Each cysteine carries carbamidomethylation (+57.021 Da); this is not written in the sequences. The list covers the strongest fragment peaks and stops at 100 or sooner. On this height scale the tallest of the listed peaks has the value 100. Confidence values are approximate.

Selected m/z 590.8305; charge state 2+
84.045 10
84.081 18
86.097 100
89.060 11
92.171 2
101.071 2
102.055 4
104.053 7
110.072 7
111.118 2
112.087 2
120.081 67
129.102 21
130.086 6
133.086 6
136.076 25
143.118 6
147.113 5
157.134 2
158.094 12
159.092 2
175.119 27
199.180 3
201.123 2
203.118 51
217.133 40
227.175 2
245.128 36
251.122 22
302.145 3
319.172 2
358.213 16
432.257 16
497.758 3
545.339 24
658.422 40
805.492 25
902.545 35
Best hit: FMPFLILSGR - high
PTMs: none
Calculated monoisotopic mass: 1179.6474 Da
Backbone bonds with an ion: 7 of 9
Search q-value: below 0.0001
Observed mass: 1179.646 Da
Ion assignments:
86.10	immonium L/I
104.05	immonium M
112.09	immonium R-NH3
120.08	immonium F
158.09	y_1-NH3
175.12	y_1
199.18	internal LI-CO
201.12	internal LS
217.13	internal PF-CO
227.18	internal LI
245.13	internal PF
251.12	a_2
302.15	y_3-NH3
319.17	y_3
358.21	internal PFL
432.26	y_4
545.34	y_5
658.42	y_6
805.49	y_7
902.55	y_8

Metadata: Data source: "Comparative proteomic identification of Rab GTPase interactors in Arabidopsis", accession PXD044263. Sample: Arabidopsis thaliana. Experimental condition: strain: Col-0; material: roots; treatment: naphthyl acetic acid; dose: 5 µM; time: 3 days after treatment (17 days growth); medium: 0.3x Murashige and Skoog, 1% sucrose, liquid; extract: anti-GFP co-immunoprecipitation of crosslinked microsomes. Digestion enzyme: trypsin. Spectra were acquired on Q Exactive.